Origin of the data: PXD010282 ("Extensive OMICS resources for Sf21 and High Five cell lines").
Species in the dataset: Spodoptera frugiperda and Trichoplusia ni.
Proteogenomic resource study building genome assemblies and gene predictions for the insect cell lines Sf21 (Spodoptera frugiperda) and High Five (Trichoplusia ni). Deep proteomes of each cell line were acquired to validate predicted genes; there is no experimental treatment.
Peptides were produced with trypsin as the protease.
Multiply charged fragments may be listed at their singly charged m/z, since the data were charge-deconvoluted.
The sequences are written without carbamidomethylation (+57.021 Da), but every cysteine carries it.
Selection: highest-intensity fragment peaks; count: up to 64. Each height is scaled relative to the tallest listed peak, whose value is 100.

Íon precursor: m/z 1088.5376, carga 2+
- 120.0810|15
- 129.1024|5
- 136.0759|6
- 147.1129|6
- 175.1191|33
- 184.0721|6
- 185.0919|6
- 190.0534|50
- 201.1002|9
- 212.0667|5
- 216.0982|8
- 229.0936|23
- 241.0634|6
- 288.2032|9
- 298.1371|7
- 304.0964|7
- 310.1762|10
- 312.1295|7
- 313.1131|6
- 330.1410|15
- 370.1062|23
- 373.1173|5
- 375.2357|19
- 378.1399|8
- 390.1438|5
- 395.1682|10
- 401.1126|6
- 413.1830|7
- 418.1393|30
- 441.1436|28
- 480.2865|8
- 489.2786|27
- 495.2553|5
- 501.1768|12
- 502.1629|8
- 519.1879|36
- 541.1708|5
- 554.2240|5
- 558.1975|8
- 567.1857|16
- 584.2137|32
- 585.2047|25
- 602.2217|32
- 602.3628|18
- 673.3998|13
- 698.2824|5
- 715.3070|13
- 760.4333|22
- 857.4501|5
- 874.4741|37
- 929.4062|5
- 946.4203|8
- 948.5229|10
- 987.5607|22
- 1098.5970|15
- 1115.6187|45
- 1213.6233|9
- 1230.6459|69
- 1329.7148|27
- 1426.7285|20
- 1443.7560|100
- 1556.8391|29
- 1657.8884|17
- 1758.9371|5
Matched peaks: 175.1191 [y1] | 288.2032 [y2] | 375.2357 [y3] | 489.2786 [y4] | 602.3628 [y5] | 673.3998 [y6] | 760.4333 [y7] | 874.4741 [y8] | 987.5607 [y9] | 1115.6187 [y10] | 1230.6459 [y11] | 1329.7148 [y12] | 1443.7560 [y13] | 1556.8391 [y14] | 1657.8884 [y15] | 1758.9371 [y16] | 190.0534 [b1] | 304.0964 [b2] | 418.1393 [b3] | 519.1879 [b4] | 857.4501 [y8-NH3] | 1098.5970 [y10-NH3] | 1213.6233 [y11-NH3] | 1426.7285 [y13-NH3] | 401.1126 [b3-NH3] | 501.1768 [b4-H2O] | 502.1629 [b4-NH3] | 602.2217 [b5-H2O] | 715.3070 [b6-H2O] | 929.4062 [b8-NH3] | 390.1438 [a3] | 201.1002 [internal-NN-CO] | 216.0982 [internal-NT] | 229.0936 [internal-NN] | 312.1295 [internal-NNT-H2O] | 330.1410 [internal-NNT]
Call: (ac)-M(ox)NNTTINVDQLNSALNSLR
Estimated probability: 99%
PTMs: acetylation on the N-terminus and oxidation on M1
Elemental formula: C88H150N28O34S
Calculated monoisotopic mass: 2175.0590 Da
Error: +0.8 ppm
Explained intensity: 74%